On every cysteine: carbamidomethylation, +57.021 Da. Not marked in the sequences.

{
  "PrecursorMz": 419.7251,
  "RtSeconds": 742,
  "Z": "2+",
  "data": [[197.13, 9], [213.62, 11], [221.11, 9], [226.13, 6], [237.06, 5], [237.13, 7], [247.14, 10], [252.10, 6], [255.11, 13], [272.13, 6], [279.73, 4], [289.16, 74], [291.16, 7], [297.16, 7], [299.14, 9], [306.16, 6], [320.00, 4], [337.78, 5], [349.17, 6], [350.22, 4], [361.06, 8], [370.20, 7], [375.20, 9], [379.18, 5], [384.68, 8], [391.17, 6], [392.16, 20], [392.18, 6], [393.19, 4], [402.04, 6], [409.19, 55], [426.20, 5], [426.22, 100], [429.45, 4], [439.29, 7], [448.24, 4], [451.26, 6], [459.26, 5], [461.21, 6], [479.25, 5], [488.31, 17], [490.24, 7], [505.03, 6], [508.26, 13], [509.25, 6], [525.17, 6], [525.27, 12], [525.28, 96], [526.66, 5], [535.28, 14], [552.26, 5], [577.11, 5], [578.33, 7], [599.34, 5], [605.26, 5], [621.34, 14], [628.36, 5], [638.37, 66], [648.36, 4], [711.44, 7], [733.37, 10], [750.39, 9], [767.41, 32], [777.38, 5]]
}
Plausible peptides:
1. AELVHNR, 99%
Modified residues: none
Monoisotopic mass: 837.4457 Da
Precursor mass error: -12.0 ppm
Bond coverage: 5 of 6
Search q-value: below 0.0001
Peptide ends: one end was not made by the enzyme
Residues whose order the peaks leave open: N6-R7
Peaks accounted for: internal VH at 237.13, y2-NH3 at 272.13, y2 at 289.16, internal LVH at 350.22, y6-H2O²⁺ at 375.20, y3-NH3 at 409.19, y3 at 426.22, y4-NH3 at 508.26, y4 at 525.28, y5-NH3 at 621.34, y5 at 638.37, y6 at 767.41

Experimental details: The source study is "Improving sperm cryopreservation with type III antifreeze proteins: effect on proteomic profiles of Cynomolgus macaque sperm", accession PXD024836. For digestion, trypsin was used. Acquisition instrument: timsTOF Pro.